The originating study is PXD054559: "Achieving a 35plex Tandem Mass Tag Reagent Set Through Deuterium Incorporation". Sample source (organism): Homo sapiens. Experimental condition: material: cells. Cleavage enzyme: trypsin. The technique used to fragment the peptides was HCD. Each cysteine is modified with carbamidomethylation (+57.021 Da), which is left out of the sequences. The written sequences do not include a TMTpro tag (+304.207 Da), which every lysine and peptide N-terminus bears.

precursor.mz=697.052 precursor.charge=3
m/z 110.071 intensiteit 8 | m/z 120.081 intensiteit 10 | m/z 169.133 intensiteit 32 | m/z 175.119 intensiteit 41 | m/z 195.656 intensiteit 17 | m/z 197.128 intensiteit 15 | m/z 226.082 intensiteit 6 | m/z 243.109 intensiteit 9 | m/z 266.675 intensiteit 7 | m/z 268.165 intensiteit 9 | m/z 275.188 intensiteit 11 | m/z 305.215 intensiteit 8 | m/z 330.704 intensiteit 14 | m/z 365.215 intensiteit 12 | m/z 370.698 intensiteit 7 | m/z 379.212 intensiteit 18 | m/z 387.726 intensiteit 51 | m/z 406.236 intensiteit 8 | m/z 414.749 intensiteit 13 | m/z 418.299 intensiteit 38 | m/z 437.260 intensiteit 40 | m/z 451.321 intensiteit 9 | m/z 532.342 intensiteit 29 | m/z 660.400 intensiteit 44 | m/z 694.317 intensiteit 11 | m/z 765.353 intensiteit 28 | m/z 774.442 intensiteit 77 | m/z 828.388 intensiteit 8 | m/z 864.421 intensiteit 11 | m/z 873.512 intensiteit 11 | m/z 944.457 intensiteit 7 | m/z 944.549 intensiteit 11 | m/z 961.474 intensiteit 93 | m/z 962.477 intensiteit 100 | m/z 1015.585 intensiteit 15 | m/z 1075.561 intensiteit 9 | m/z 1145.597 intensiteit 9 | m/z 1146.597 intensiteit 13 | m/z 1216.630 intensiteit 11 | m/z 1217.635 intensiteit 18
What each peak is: [(175.119, "y1 +R"), (694.317, "y6"), (765.353, "y7 +A"), (864.421, "y8 +V"), (961.474, "y9 +P"), (1145.597, "y11 +AL"), (1216.630, "y12 +A"), (418.299, "b1 +I"), (532.342, "b2 +N"), (660.400, "b3 +Q"), (774.442, "b4 +N"), (873.512, "b5 +V"), (944.549, "b6 +A"), (1015.585, "b7 +A"), (944.457, "y9-NH3"), (169.133, "internal PV-CO"), (197.128, "internal PV"), (243.109, "internal NQ"), (268.165, "internal PVA"), (305.215, "whole tag"), (962.477, "y9 13C"), (1146.597, "y11 13C")]
Leading candidate: INQNVAALPVASSVMDR
Conf.: firm, 99%
Modifications: only the fixed ones
Calculated monoisotopic mass: 2088.1322 Da
Backbone bonds with an ion: 12 of 16
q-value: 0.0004
Precursor neutral mass: 2088.134 Da
Stretches of unproven order: S12-D16